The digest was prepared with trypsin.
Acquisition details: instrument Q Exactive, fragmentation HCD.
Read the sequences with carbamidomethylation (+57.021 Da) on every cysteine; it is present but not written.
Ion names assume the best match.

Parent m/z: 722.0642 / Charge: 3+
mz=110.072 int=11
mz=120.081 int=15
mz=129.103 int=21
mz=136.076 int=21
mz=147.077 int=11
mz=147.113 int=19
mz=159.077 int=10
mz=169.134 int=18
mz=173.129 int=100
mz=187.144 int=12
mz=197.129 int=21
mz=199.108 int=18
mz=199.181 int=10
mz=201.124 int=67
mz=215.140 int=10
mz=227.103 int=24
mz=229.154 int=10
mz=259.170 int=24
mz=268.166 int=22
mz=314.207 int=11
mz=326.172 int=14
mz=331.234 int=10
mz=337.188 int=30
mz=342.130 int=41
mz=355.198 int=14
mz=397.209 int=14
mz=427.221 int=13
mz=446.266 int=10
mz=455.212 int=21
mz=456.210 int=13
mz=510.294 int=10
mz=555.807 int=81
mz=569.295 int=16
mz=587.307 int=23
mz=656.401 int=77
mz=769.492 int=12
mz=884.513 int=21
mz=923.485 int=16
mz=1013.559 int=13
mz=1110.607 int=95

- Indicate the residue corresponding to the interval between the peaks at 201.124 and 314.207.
  The gap comes to 113.083. The residue that fits is leucine or isoleucine (L/I), residue mass 113.084.

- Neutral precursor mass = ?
  By the relation M = (m/z − 1.00728) × 3, M is 2163.171 Da.

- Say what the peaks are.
  y1-H2O	129.103
y1	147.113
int SA	159.077
int PV-CO	169.134
a2	173.129
int PV	197.129
int PE-CO	199.108
b2	201.124
int PE	227.103
int APV	268.166
b3	314.207
int DIP	326.172
y3	331.234
int PED	342.130
int SAPV	355.198
int PLDA	397.209
int SLPE	427.221
y4	446.266
int LPED	455.212
int PLDAL	510.294
y10(2+)	555.807
b6-H2O	569.295
b6	587.307
y6	656.401
y7	769.492
y8	884.513
b10-H2O	923.485
y9	1013.559
y10	1110.607

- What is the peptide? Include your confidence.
  SLLDSAPVASLPEDIPLDALK
P(correct): 0.99
Other contenders: none

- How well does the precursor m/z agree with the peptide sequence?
  Expected m/z 722.0631; deviation +1.5 ppm.

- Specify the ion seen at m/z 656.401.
  The peak at m/z 656.401 is the ion y6, which here means the last 6 residues (PLDALK), charge 1+.

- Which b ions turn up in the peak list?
  b2, b3 and b6.